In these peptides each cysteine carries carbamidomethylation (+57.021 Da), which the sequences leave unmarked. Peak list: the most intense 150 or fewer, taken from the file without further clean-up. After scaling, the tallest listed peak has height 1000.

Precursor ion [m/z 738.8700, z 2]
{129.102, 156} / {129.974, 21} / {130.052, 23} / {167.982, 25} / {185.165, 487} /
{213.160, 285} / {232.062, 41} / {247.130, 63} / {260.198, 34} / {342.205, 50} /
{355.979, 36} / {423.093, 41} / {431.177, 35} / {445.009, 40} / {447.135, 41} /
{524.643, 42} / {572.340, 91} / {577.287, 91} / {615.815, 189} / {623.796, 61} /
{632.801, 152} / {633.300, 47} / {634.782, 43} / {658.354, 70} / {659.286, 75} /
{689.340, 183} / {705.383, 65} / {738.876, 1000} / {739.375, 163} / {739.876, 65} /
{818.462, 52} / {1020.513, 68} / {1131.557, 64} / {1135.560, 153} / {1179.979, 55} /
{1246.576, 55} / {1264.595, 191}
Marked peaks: {"185.165": "a2+", "213.160": "b2+", "247.130": "y2+", "342.205": "b3+", "431.177": "y4-H2O+", "447.135": "int(EDSD)", "577.287": "y5+", "615.815": "b11++", "623.796": "y11-H2O++", "632.801": "y11++", "633.300": "y11++ iso1", "659.286": "b6+", "689.340": "y12++", "705.383": "y6+", "738.876": "precursor++", "739.375": "precursor++ iso1", "739.876": "precursor++ iso2", "818.462": "y7+", "1020.513": "y9+", "1135.560": "y10+", "1246.576": "y11-H2O+", "1264.595": "y11+"}
Putative IDs:
  VLEDSDLKKSDID [0.90]
Formula: C62H105N15O26
Calculated monoisotopic mass: 1475.7355 Da
Precursor error: -6.8 ppm
Cleavages seen: 8 of 12
Source protein: Endoplasmic reticulum chaperone BiP (HSPA5, P11021)
Protein positions: 345-357
Protein's organism: Homo sapiens
Neutral mass: 1475.725 Da

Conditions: Taxon: Homo sapiens. Fragmentation: HCD.